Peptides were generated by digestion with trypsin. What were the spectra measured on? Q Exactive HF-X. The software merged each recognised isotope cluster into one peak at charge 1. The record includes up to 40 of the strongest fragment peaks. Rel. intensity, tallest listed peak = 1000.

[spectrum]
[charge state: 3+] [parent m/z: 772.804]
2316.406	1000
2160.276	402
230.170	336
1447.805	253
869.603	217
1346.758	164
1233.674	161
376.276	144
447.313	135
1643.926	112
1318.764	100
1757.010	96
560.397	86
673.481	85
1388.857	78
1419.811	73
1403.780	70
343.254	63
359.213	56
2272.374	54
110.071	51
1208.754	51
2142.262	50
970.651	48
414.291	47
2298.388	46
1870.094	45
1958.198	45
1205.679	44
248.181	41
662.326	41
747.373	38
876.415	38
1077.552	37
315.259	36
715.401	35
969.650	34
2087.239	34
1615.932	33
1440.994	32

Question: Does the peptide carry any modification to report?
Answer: Yes. Modification entry: a TMT 6/10/11-plex tag on the N-terminus, a TMT 6/10/11-plex tag on K7 and a TMT 6/10/11-plex tag on K15.

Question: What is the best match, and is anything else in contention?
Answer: [TMT6plex]-ESATEEK[TMT6plex]LTPVLLAK[TMT6plex] [99%]

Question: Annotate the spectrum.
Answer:
* 230.17 = tag ion
* 359.21 = b1
* 376.28 = y1
* 447.31 = y2
* 560.40 = y3
* 673.48 = y4
* 715.40 = b9-H2O^2+
* 747.37 = b5
* 869.60 = y6
* 876.42 = b6
* 970.65 = y7
* 1205.68 = a7
* 1233.67 = b7
* 1318.76 = a8
* 1346.76 = b8
* 1419.81 = a9
* 1440.99 = y9
* 1447.81 = b9
* 1615.93 = a11
* 1643.93 = b11
* 1757.01 = b12
* 1870.09 = b13
* 1958.20 = y14
* 2316.41 = prec